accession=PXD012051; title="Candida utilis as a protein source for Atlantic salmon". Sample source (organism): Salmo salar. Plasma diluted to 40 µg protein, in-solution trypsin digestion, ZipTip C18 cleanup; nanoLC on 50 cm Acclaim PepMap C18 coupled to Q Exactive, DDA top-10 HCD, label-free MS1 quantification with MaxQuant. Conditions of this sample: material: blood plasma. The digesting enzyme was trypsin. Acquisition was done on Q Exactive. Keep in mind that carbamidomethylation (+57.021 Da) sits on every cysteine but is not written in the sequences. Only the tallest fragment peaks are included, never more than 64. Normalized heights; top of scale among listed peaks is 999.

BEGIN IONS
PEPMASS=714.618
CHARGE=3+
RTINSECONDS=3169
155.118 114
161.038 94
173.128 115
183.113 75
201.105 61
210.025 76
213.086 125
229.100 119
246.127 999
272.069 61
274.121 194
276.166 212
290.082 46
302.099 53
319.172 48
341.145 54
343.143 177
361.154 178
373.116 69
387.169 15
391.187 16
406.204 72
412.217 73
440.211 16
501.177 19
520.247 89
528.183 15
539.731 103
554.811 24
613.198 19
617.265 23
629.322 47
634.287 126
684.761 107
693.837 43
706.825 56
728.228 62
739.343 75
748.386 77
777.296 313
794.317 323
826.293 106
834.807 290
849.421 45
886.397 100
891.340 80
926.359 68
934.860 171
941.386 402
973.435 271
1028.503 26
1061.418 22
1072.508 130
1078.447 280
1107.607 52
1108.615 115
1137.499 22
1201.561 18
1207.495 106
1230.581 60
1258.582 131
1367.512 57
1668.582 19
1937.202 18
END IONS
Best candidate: CLSLN[Deamidated]GECEHFCNNSGSR
Match confidence: 99%
Also possible: none in contention
Chemical formula: C83H128N28O33S3 | Monoisotopic mass: 2140.8361 Da | Matched intensity: 61% | Bond coverage: 13 of 17 | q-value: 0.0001 | Measured neutral mass: 2140.832 Da | Order taken from the database: C1-L2, G6-E7, G16-R18
Matched peaks: 319.172 -> y(3) +GSR, 406.204 -> y(4) +S, 520.247 -> y(5) +N, 634.287 -> y(6) +N, 794.317 -> y(7) +C, 941.386 -> y(8) +F, 1078.447 -> y(9) +H, 539.731 -> y(9)^2+, 1207.495 -> y(10) +E, 1367.512 -> y(11) +C, 777.296 -> y(13)^2+ +GE, 834.807 -> y(14)^2+ +N[Deamidated], 891.340 -> y(15)^2+ +L, 934.860 -> y(16)^2+ +S, 274.121 -> b(2) +CL, 361.154 -> b(3) +S, 617.265 -> y(6)-NH3, 1061.418 -> y(9)-NH3, 826.293 -> y(14)-NH3^2+, 926.359 -> y(16)-NH3^2+, 343.143 -> b(3)-H2O, 246.127 -> a(2), 272.069 -> internal EC-H2O, 290.082 -> internal EC, 302.099 -> internal N[Deamidated]GE